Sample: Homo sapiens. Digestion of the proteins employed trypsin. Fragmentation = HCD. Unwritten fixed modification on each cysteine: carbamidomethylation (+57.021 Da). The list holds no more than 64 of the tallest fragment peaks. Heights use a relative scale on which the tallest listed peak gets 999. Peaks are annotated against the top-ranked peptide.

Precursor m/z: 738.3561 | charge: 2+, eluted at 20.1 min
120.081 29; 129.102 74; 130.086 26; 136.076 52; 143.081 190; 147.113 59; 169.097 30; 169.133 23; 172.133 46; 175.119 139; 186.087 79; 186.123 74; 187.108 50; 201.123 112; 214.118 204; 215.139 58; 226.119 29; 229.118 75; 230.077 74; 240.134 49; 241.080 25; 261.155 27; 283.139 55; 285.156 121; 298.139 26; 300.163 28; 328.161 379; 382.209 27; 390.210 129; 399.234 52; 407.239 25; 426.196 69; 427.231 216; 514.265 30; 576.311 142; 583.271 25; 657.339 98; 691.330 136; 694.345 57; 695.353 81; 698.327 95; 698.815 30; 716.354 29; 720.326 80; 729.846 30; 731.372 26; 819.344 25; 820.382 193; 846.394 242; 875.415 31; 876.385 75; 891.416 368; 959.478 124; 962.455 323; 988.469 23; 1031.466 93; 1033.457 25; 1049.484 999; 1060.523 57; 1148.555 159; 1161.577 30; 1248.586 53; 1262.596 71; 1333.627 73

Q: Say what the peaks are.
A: 175.119 y1; 390.210 y3; 576.311 y5; 691.330 y6; 820.382 y7; 891.416 y8; 962.455 y9; 1049.484 y10; 1148.555 y11; 1262.596 y12; 1333.627 y13; 143.081 b1; 214.118 b2; 328.161 b3; 427.231 b4; 514.265 b5; 1031.466 y10-H2O; 186.123 a2; 300.163 a3; 399.234 a4; 729.846 precursor-NH3++; 169.097 internal VS-H2O; 186.087 internal AN; 187.108 internal VS; 285.156 internal ANV

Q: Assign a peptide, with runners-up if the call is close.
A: (+43.01)-VANVSAAEDSVSQR
Assignment confidence: high
Other candidates: none

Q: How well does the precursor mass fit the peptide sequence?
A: The error is -2.4 ppm relative to the theoretical m/z of 738.3579.

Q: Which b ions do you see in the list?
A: b1, b2, b3, b4 and b5.

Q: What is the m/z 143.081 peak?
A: The peak at m/z 143.081 is assigned to b1, which represents the first residue (V), charge 1+.

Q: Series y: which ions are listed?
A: y1, y3, y5, y6, y7, y8, y9, y10, y11, y12 and y13.